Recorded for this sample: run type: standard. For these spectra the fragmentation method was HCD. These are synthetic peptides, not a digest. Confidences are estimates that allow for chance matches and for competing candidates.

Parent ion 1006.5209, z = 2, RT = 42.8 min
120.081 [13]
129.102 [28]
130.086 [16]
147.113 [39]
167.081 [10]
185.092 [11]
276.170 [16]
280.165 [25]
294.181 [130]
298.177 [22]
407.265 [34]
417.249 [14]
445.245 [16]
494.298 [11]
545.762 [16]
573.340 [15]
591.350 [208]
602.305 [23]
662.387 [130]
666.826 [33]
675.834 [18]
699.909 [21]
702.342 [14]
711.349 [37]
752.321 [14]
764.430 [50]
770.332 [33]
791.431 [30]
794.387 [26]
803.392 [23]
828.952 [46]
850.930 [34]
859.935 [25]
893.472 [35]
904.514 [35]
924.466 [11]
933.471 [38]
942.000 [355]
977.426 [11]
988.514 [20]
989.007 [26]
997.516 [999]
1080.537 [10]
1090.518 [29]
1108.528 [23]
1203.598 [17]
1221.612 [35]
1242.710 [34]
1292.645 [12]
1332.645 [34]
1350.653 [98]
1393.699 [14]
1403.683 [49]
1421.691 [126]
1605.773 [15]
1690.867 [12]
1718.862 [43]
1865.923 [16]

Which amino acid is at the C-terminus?
K, that is, lysine.

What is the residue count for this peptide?
It has 17 residues.

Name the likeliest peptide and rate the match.
EPEEERPQILEAPSLFK
Match confidence: 99%

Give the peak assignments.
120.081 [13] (immonium F)
129.102 [28] (y1-H2O)
130.086 [16] (y1-NH3)
147.113 [39] (y1)
167.081 [10] (internal-PS-H2O)
185.092 [11] (internal-PS)
276.170 [16] (y2-H2O)
280.165 [25] (internal-PSL-H2O)
294.181 [130] (y2)
298.177 [22] (internal-PSL)
407.265 [34] (y3)
417.249 [14] (?)
445.245 [16] (internal-PSLF)
494.298 [11] (y4)
545.762 [16] (b9-H2O²⁺)
573.340 [15] (?)
591.350 [208] (y5)
602.305 [23] (b10-H2O²⁺)
662.387 [130] (y6)
666.826 [33] (b11-H2O²⁺)
675.834 [18] (b11²⁺)
699.909 [21] (y12²⁺)
702.342 [14] (b12-H2O²⁺)
711.349 [37] (b12²⁺)
752.321 [14] (b6-H2O)
764.430 [50] (y13²⁺)
770.332 [33] (b6)
791.431 [30] (y7)
794.387 [26] (b14-H2O²⁺)
803.392 [23] (b14²⁺)
828.952 [46] (y14²⁺)
850.930 [34] (b15-H2O²⁺)
859.935 [25] (b15²⁺)
893.472 [35] (y15²⁺)
904.514 [35] (y8)
924.466 [11] (b16-H2O²⁺)
933.471 [38] (b16²⁺)
942.000 [355] (y16²⁺)
977.426 [11] (b8-H2O)
988.514 [20] (?)
989.007 [26] (?)
997.516 [999] (parent-H2O²⁺)
1080.537 [10] (a9)
1090.518 [29] (b9-H2O)
1108.528 [23] (b9)
1203.598 [17] (b10-H2O)
1221.612 [35] (b10)
1242.710 [34] (y11)
1292.645 [12] (?)
1332.645 [34] (b11-H2O)
1350.653 [98] (b11)
1393.699 [14] (a12)
1403.683 [49] (b12-H2O)
1421.691 [126] (b12)
1605.773 [15] (b14)
1690.867 [12] (a15)
1718.862 [43] (b15)
1865.923 [16] (b16)

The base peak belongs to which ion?
You are looking at parent-H2O²⁺ at m/z 997.516, which corresponds to the whole peptide after loss of water.

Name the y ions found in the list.
y1, y2, y3, y4, y5, y6, y7, y8, y11, y12, y13, y14, y15 and y16.

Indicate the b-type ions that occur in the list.
b6, b9, b10, b11, b12, b14, b15 and b16.